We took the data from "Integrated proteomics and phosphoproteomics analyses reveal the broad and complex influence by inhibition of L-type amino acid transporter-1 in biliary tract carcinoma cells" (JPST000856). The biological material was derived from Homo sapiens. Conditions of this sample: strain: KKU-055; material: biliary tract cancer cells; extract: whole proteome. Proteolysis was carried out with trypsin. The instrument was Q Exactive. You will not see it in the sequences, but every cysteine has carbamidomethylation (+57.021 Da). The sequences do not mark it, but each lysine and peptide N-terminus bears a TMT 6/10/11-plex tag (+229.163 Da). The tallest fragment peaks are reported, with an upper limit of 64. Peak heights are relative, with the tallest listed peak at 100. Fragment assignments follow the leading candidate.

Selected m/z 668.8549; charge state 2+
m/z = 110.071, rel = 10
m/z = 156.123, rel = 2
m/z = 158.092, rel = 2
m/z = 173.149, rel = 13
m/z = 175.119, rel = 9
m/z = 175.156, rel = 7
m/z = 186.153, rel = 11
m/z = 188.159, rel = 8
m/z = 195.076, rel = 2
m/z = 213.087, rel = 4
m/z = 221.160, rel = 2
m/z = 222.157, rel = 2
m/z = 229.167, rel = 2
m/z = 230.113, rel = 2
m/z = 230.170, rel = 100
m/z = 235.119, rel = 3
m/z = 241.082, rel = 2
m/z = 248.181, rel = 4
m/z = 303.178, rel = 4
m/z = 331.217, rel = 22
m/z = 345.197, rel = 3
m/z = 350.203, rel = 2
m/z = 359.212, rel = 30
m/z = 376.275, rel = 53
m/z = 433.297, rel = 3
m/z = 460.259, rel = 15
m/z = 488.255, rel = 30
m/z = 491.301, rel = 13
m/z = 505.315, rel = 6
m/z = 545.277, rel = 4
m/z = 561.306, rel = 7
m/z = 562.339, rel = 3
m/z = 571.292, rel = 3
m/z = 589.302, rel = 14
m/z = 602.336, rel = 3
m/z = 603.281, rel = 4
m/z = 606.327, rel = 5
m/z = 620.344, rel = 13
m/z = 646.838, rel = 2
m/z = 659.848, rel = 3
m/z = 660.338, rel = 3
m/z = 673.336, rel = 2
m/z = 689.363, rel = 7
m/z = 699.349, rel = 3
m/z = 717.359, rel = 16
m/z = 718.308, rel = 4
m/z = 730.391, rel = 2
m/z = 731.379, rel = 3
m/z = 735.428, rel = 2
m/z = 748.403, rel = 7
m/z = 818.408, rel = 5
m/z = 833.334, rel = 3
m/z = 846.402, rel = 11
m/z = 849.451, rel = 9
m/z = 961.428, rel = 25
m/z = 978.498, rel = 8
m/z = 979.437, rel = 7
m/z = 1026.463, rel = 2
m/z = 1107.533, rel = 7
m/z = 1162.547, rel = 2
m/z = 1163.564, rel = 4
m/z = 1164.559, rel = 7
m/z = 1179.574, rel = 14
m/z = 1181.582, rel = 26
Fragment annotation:
| m/z | ion |
|---|---|
| 230.113 | internal TQ |
| 230.170 | cleaved tag |
| 331.217 | a1 |
| 359.212 | b1 |
| 376.275 | y1 |
| 460.259 | a2 |
| 488.255 | b2 |
| 491.301 | y2 |
| 561.306 | a3 |
| 571.292 | b3-18 |
| 589.302 | b3 |
| 602.336 | y3-18 |
| 620.344 | y3 |
| 659.848 | prec-18^2 |
| 660.338 | prec-17^2 |
| 689.363 | a4 |
| 699.349 | b4-18 |
| 717.359 | b4 |
| 730.391 | y4-18 |
| 731.379 | y4-17 |
| 748.403 | y4 |
| 818.408 | a5 |
| 846.402 | b5 |
| 849.451 | y5 |
| 961.428 | b6 |
| 978.498 | y6 |
Proposed peptide: EETQEDK (confidence 99%)
Monoisotopic mass: 1335.6924 Da; Precursor mass error: +2.2 ppm; Intensity explained: 67%; Backbone bonds with an ion: 6 of 6; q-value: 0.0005; Protein match: Tyrosine-protein phosphatase non-receptor type 1 (PTPN1, P18031); Taxon: Homo sapiens; Neutral mass: 1335.695 Da